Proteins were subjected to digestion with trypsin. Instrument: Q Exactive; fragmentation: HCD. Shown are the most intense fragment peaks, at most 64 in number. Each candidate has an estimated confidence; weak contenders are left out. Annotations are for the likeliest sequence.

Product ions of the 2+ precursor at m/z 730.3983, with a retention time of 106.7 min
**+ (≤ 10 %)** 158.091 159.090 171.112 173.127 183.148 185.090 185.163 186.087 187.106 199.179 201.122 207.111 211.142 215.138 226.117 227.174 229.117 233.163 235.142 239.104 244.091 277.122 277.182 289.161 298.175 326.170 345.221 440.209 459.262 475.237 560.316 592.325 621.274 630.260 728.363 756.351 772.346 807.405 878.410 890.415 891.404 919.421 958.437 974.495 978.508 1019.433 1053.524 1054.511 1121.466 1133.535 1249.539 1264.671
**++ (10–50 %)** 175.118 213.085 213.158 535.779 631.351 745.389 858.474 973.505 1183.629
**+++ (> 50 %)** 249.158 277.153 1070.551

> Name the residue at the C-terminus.
R, arginine.

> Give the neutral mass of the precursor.
The calculation (m/z − 1.00728) × 2 returns 1458.782 Da.

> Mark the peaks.
| m/z | ion |
|---|---|
| 1070.551 | y10 |
| 249.158 | a2 |
| 277.153 | b2 |
| 858.474 | y8 |
| 213.085 | int. PD |
| 745.389 | y7 |
| 973.505 | y9 |
| 175.118 | y1 |
| 535.779 | y10 2+ |
| 1183.629 | y11 |
| 631.351 | y6 |
| 326.170 | int. LPD |
| 560.316 | y5 |
| 185.090 | int. PD-CO |
| 229.117 | int. DI |
| 201.122 | int. DI-CO |
| 1053.524 | y10-NH3 |
| 345.221 | y3 |
| 459.262 | y4 |
| 183.148 | int. LP-CO |
| 186.087 | int. NA |
| 211.142 | int. LP |
| 440.209 | int. PDIN |
| 592.325 | y11 2+ |
| 728.363 | y7-NH3 |
| 171.112 | int. GL |
| 158.091 | y1-NH3 |

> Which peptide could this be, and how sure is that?
LYLPDINATNGLR
P(correct): 99%

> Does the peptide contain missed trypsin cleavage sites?
None.